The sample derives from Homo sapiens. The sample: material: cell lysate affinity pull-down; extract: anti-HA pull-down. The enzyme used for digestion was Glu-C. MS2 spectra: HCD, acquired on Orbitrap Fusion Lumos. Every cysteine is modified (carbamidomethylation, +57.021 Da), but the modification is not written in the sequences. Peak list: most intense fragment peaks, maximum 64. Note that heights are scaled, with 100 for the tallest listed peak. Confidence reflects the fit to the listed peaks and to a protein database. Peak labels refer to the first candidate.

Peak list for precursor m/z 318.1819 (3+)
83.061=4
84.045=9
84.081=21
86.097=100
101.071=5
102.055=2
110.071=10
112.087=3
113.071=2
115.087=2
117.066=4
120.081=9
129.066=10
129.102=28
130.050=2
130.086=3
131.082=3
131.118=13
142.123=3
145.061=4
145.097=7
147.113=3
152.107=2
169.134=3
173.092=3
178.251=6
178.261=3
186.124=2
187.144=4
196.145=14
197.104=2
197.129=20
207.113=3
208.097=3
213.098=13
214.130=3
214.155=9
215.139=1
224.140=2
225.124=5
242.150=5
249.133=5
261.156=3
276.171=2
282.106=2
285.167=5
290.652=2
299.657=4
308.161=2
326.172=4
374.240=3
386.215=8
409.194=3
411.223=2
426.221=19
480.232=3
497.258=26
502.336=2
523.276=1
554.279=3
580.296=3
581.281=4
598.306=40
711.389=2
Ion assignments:
- 84.045: Q-NH3 immonium
- 86.097: L/I immonium
- 101.071: Q immonium
- 110.071: H immonium
- 112.087: R-NH3 immonium
- 129.066: internal-AG
- 145.097: internal-TA-CO
- 173.092: internal-TA
- 187.144: internal-IT-CO
- 197.129: internal-IT-H2O
- 213.098: y2
- 214.130: internal-GR
- 214.155: a2
- 215.139: internal-IT
- 224.140: b2-H2O
- 225.124: b2-NH3
- 242.150: b2
- 249.133: y5^2+
- 285.167: internal-AGR
- 290.652: y6-H2O^2+
- 299.657: y6^2+
- 386.215: internal-TAGR
- 409.194: y4-NH3
- 411.223: y8-H2O^2+
- 426.221: y4
- 480.232: y5-NH3
- 497.258: y5
- 580.296: y6-H2O
- 581.281: y6-NH3
- 598.306: y6
- 711.389: y7
Sequences that fit: {"LQITAGRHG": "99%"}
Mods: none
Elemental formula: C40H69N15O12
Theoretical neutral mass: 951.5250 Da
Intensity explained: 67%
Backbone bonds with an ion: 5 of 8
Termini: one end was not made by the enzyme